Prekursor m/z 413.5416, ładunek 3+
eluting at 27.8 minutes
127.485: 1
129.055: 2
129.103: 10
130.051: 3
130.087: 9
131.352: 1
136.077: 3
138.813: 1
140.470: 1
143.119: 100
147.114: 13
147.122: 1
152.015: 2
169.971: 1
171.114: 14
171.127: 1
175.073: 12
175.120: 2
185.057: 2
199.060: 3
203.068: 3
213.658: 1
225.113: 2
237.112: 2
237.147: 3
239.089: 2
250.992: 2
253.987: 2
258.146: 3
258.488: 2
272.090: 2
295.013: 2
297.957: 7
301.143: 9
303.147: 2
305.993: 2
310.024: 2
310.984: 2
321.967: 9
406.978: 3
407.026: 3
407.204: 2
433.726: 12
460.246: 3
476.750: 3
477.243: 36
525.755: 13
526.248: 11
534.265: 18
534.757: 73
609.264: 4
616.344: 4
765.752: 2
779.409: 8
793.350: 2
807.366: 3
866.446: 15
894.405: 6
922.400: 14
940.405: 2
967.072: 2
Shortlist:
1. GIDSSYRPSQ(+0.98)K 0.99
Formula: C52H83N15O20 | Backbone bonds with an ion: 7 of 10 | Protein match: Integrator complex subunit 12 (INTS12, Q96CB8) | Neutral mass: 1237.603 Da
Fragment matches: y1-18 (129.103); y1-17 (130.087); immonium Y (136.077); a2 (143.119); y1 (147.114); b2 (171.114); internal SS (175.073); internal DS-18 (185.057); internal DS (203.068); a3 (258.146); y7^2 (433.726); y4 (460.246); y8^2 (477.243); y9-18^2 (525.755); y9-17^2 (526.248); y9^2 (534.757); y5 (616.344); y6 (779.409); y7 (866.446)

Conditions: Derived from Homo sapiens. The protein sample was treated with trypsin for digestion. The fragments were produced by HCD.